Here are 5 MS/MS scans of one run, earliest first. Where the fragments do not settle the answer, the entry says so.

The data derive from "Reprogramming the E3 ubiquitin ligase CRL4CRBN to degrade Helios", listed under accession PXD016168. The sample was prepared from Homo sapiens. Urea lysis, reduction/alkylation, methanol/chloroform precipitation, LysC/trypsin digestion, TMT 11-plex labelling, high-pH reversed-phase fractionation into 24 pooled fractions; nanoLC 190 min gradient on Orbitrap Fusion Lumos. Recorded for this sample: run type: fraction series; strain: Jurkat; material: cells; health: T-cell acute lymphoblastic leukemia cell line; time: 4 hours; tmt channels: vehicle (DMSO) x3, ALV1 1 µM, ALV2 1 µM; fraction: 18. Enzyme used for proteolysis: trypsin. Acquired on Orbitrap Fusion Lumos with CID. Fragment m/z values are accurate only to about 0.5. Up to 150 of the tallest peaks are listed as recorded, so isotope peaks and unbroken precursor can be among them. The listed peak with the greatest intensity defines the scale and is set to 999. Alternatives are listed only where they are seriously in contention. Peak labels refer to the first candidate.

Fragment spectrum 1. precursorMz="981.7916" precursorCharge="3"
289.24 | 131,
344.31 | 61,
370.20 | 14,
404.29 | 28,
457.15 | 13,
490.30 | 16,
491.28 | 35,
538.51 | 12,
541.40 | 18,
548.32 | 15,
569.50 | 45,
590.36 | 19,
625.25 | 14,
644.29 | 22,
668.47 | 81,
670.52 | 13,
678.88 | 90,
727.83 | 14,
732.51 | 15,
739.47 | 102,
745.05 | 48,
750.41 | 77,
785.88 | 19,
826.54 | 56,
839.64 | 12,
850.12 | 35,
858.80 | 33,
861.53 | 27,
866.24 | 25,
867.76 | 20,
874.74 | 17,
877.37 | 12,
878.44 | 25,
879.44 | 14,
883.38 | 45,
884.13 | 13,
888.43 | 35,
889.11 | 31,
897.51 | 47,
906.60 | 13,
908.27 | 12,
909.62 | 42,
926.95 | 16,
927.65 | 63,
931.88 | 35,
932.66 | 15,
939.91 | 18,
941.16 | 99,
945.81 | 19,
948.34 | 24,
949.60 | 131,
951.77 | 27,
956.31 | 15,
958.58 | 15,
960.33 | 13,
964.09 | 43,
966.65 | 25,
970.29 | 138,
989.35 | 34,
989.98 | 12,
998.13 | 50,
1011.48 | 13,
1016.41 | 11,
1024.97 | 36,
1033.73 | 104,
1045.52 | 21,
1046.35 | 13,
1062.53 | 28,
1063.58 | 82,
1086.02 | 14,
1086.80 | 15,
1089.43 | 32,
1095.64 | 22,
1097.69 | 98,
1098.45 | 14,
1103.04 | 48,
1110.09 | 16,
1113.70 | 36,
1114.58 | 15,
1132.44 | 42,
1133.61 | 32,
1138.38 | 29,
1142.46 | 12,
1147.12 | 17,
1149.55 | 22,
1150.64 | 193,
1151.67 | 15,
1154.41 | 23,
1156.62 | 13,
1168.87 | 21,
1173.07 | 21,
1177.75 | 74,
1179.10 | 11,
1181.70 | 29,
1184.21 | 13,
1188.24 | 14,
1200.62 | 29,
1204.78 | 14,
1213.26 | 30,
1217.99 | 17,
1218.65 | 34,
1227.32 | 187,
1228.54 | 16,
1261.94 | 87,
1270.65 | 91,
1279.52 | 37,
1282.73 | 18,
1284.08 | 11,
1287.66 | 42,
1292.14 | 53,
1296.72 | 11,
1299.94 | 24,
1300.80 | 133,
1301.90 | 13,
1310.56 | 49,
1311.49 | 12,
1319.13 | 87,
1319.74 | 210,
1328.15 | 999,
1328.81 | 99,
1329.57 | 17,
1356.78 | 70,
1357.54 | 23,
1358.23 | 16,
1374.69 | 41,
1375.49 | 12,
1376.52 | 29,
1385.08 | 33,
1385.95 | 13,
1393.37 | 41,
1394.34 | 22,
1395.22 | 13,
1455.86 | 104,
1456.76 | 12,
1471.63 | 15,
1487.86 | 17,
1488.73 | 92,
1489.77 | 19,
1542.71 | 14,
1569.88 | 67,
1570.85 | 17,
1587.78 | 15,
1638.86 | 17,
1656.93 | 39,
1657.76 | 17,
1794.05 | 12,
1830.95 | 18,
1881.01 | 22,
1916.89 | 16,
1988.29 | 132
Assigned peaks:
289.24 y2
344.31 b1
404.29 y3
491.28 y4
569.50 b3
668.47 b4
678.88 y12-H2O^2 or b10^2
739.47 b5
745.05 y13^2
750.41 y6
826.54 b6
878.44 y7
879.44 y7 iso1
897.51 b14^2
909.62 b7-H2O
927.65 b7
941.16 b15^2
949.60 y8
998.13 b16^2
1033.73 b17^2
1045.52 y9-H2O
1046.35 y9-H2O iso1
1063.58 y9
1095.64 b8-H2O
1097.69 b18^2
1103.04 y19^2
1113.70 b8
1114.58 b8 iso1
1150.64 y10
1151.67 y10 iso1
1177.75 b19^2
1227.32 b20^2
1261.94 b21-H2O^2
1270.65 b21^2 or y11-NH3
1287.66 y11
1300.80 y23^2
1319.13 b22-H2O^2
1328.15 b22^2
1356.78 b10
1374.69 y12
1375.49 y12 iso1
1455.86 b11
1456.76 b11 iso1
1488.73 y13
1489.77 y13 iso1
1569.88 b12
1570.85 b12 iso1
1656.93 b13
1657.76 b13 iso1
1881.01 b15
Sequence: [TMT6plex]-NPQVASTWNEVNSHSNAQC[Carbamidomethyl]VSN[Deamidated]NR
Match probability: 0.98
Modifications: a TMT 6/10/11-plex tag on the N-terminus, carbamidomethylation on C19 and deamidation on N22; From protein: Pericentriolar material 1 protein (PCM1, Q15154); Position in protein: 550-573

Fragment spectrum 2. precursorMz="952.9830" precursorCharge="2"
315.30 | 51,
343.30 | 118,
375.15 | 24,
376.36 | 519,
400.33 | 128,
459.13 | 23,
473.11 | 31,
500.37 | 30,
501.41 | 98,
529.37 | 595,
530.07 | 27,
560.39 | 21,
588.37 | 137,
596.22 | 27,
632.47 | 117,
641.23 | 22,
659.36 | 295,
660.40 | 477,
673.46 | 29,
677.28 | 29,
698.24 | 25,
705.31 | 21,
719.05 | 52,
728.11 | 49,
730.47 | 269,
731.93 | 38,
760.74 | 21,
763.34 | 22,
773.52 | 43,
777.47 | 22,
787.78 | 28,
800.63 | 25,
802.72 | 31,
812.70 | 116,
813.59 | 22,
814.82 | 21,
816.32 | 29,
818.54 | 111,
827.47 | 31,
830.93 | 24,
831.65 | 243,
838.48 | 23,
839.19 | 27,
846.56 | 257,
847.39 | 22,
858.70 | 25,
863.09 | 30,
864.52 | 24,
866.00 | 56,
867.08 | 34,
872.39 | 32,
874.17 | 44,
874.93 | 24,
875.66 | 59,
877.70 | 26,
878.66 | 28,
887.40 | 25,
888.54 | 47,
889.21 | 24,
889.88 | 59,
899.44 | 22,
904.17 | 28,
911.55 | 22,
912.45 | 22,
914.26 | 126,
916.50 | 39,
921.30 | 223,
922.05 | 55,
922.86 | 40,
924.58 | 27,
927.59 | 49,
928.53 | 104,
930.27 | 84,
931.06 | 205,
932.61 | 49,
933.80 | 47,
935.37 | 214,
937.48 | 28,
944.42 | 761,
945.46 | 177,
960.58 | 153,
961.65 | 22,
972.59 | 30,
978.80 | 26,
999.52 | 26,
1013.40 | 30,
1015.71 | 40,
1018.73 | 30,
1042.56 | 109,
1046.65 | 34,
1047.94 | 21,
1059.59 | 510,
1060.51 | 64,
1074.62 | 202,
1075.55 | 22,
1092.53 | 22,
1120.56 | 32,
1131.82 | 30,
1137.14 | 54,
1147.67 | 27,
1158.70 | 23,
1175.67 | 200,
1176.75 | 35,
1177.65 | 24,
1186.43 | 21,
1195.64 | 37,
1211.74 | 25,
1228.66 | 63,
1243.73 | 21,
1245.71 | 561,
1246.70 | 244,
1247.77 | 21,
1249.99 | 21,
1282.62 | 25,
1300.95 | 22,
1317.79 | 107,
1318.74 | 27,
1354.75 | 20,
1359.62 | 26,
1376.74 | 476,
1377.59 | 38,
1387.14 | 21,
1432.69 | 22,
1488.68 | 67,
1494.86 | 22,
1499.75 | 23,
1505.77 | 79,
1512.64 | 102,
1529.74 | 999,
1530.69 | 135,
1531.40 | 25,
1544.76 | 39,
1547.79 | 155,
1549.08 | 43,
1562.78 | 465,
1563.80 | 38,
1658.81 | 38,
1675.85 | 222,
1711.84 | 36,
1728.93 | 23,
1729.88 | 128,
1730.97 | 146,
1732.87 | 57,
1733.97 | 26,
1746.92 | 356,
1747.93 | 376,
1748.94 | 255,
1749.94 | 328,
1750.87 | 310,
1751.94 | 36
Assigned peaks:
315.30 a1
343.30 b1
376.36 y1
400.33 b2
501.41 a3
529.37 b3
588.37 y3
632.47 a4
659.36 y4
660.40 b4
730.47 y5
818.54 a5
831.65 y6
846.56 b5
847.39 b5 iso1
927.59 y7-H2O
928.53 y7-NH3
932.61 a6
944.42 precursor-H2O^2
960.58 b6
961.65 b6 iso1
1042.56 y8-NH3
1046.65 a7
1059.59 y8
1060.51 y8 iso1
1074.62 b7
1075.55 b7 iso1
1147.67 a8
1158.70 b8-NH3
1175.67 b8
1176.75 b8 iso1
1245.71 y9
1246.70 b9
1247.77 b9 iso1
1317.79 b10
1318.74 b10 iso1
1376.74 y10
1377.59 y10 iso1
1432.69 b11
1505.77 y11
1529.74 b12
1530.69 b12 iso1
1544.76 y12-H2O
1562.78 y12
1563.80 y12 iso1
Sequence: [TMT6plex]-LGEMWNNTAADD[Dehydrated]K[TMT6plex]
Match probability: 0.65
Other contenders: [TMT6plex]-LGEMWNNTAAD[Dehydrated]DK[TMT6plex] - 0.25

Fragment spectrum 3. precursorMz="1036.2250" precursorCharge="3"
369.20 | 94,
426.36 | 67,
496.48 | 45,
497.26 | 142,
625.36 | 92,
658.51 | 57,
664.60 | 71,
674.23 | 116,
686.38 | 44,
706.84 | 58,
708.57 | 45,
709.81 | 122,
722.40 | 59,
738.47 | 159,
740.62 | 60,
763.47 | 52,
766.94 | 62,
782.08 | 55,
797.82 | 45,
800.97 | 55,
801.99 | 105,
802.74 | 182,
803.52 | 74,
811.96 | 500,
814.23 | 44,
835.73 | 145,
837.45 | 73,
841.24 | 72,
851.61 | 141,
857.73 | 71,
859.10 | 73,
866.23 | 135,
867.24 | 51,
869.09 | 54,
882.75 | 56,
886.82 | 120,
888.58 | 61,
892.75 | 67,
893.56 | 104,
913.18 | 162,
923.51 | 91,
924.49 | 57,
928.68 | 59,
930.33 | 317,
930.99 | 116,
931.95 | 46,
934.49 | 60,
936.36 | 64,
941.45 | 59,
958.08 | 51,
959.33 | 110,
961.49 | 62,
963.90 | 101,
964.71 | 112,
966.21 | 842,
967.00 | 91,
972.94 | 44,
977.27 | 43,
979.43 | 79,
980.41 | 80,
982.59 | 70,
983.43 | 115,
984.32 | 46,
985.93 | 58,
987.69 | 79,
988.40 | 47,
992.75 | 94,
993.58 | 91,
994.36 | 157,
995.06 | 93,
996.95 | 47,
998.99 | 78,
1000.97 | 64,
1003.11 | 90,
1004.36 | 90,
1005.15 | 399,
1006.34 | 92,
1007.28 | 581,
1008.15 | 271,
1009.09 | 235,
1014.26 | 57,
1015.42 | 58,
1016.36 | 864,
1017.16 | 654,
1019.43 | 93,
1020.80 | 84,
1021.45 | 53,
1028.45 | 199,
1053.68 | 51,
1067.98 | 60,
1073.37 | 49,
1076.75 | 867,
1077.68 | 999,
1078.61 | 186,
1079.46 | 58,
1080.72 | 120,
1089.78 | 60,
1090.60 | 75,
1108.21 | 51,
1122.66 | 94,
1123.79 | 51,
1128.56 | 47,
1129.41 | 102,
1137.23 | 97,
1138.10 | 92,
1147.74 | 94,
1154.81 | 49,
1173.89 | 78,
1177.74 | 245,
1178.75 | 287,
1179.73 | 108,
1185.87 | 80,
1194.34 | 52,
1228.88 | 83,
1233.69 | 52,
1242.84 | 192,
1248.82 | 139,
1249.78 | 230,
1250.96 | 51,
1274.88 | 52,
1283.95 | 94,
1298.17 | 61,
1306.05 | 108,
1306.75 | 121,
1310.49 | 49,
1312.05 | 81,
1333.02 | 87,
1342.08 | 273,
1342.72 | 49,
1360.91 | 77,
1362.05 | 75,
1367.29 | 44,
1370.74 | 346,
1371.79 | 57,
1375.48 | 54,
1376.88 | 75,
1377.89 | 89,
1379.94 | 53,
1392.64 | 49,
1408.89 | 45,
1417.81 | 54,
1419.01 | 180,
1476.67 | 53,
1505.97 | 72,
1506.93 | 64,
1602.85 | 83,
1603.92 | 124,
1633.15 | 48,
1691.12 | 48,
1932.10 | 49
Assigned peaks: no assignments
Sequence: unassigned

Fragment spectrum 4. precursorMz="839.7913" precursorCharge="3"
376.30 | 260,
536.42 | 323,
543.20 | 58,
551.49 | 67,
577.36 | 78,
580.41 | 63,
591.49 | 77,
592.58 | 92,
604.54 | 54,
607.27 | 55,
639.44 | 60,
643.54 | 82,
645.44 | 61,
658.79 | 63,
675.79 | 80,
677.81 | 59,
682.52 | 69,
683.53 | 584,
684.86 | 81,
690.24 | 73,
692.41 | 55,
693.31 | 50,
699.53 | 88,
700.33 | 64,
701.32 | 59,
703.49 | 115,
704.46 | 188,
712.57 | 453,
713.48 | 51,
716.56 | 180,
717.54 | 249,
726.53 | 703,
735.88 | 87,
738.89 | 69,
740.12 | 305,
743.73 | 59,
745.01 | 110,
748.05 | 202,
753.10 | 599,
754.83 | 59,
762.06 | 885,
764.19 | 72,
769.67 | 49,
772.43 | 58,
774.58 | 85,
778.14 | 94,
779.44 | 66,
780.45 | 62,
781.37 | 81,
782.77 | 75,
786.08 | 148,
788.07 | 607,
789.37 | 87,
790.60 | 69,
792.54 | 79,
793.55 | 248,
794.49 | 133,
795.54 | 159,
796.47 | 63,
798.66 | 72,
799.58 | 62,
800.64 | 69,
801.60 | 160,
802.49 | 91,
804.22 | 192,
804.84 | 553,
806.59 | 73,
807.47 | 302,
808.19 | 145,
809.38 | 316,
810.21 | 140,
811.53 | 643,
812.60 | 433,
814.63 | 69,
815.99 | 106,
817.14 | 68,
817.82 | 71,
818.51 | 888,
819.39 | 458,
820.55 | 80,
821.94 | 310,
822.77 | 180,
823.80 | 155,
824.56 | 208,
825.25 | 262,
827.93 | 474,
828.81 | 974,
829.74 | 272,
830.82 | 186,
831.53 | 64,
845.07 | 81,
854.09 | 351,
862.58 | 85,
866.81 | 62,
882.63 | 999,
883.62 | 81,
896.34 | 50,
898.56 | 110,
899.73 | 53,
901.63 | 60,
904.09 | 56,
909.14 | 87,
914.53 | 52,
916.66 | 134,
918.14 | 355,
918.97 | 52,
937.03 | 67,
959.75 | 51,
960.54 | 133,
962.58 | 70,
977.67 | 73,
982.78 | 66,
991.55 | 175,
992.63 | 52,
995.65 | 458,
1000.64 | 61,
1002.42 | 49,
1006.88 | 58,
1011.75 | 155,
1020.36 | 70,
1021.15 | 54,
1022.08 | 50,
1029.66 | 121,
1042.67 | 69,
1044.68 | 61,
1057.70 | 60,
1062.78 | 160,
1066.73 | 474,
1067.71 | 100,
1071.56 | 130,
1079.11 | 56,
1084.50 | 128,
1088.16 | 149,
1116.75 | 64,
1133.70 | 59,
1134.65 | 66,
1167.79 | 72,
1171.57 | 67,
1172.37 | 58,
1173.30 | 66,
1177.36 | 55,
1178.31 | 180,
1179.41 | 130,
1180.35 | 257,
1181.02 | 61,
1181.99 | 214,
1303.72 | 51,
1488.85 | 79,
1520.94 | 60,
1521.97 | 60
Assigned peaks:
376.30 y1
536.42 y2
645.44 b4
683.53 y3
699.53 b5-NH3
716.56 b5
717.54 b12-H2O^2
726.53 b12^2
745.01 y11^2
753.10 b13-H2O^2
762.06 b13^2
793.55 y4-H2O
801.60 y12^2 or a6
811.53 y4
812.60 y4 iso1
818.51 b14^2
845.07 y13^2 or b15-H2O^2
854.09 b15^2
882.63 y5
883.62 y5 iso1
898.56 b7-H2O
899.73 b7-H2O iso1
901.63 y14^2
909.14 b16-H2O^2
916.66 b7
918.14 b16^2
977.67 y6-H2O
991.55 b17^2
995.65 y6
1011.75 b8-H2O
1029.66 b8
1044.68 y17^2
1062.78 b18-H2O^2
1066.73 y7
1067.71 y7 iso1
1071.56 b18^2
1088.16 y18^2
1116.75 b9
1167.79 y8
1488.85 y11
Sequence: [TMT6plex]-ISNTAISISD[Dehydrated]HTALAQFC[Carbamidomethyl]K[TMT6plex]
Match probability: 0.40
Other contenders: [TMT6plex]-ISNTAISISDHT[Dehydrated]ALAQFC[Carbamidomethyl]K[TMT6plex] - 0.25; [TMT6plex]-ISNTAISIS[Dehydrated]DHTALAQFC[Carbamidomethyl]K[TMT6plex] - 0.20; something unlisted - 0.15
From protein: Trifunctional purine biosynthetic protein adenosine-3 (GART, P22102); Position in protein: 45-63

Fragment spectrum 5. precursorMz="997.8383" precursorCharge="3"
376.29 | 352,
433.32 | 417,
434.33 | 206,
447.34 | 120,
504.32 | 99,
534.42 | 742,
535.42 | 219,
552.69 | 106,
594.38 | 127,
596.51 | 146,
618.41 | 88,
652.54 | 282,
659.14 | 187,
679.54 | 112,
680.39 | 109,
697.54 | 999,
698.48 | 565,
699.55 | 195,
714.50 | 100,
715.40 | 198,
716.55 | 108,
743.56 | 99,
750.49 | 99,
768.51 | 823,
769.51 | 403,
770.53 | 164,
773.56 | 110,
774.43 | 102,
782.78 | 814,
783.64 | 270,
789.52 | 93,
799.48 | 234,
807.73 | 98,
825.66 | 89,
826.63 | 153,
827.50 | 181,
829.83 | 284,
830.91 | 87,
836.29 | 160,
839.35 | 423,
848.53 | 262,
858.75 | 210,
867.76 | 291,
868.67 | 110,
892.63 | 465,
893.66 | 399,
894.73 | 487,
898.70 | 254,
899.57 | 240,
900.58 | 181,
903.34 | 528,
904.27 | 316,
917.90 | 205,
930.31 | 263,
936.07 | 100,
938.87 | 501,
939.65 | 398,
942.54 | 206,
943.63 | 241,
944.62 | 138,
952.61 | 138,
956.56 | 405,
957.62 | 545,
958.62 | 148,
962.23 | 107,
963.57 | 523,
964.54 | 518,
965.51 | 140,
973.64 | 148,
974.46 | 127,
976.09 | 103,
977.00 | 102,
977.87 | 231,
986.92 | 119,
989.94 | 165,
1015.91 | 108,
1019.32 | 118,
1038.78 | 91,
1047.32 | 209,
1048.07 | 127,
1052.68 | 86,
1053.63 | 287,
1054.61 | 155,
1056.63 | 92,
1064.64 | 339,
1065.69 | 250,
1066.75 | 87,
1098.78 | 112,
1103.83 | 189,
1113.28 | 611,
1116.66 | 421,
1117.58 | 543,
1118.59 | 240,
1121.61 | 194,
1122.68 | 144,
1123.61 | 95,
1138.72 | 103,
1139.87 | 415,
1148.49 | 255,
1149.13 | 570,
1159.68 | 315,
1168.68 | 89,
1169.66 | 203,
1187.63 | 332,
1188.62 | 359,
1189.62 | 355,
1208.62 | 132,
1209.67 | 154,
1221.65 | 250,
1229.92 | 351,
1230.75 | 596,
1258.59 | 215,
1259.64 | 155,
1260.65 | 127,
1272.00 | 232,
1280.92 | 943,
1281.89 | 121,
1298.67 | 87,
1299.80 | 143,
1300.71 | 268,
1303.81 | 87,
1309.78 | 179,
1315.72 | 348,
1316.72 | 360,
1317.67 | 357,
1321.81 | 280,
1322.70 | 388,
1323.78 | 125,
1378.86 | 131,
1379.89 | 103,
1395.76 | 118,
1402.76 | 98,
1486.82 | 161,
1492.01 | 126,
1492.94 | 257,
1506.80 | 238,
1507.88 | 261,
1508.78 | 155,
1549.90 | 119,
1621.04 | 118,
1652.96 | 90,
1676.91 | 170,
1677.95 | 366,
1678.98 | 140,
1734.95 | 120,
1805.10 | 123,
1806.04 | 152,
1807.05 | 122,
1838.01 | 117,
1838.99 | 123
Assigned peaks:
376.29 y1
433.32 y2
534.42 y3
535.42 y3 iso1
697.54 y4
698.48 y4 iso1
743.56 y13^2
750.49 y5-H2O
768.51 y5
769.51 y5 iso1
782.78 b14^2
807.73 y14^2
839.35 b15^2
867.76 b16^2
892.63 y16^2
899.57 y6
903.34 b17^2
936.07 y17^2
938.87 b18^2
956.56 y7
963.57 b7
1047.32 b20^2
1064.64 b8
1065.69 b8 iso1
1116.66 y8
1121.61 b9
1122.68 b9 iso1
1169.66 y9-H2O
1187.63 y9
1229.92 b23^2
1258.59 y10
1259.64 y10 iso1
1298.67 y11-NH3
1315.72 y11
1321.81 b11
1378.86 b12
1379.89 b12 iso1
1506.80 b13
1507.88 b13 iso1
1676.91 b15
Sequence: [TMT6plex]-Q[Deamidated]AFTDVATGSLGQGLGAAC[Carbamidomethyl]GMAYTGK[TMT6plex]
Match probability: 0.95
Modifications: a TMT 6/10/11-plex tag on the N-terminus, deamidation on Q1, carbamidomethylation on C19 and a TMT 6/10/11-plex tag on K26; From protein: Transketolase (TKT, P29401); Position in protein: 115-140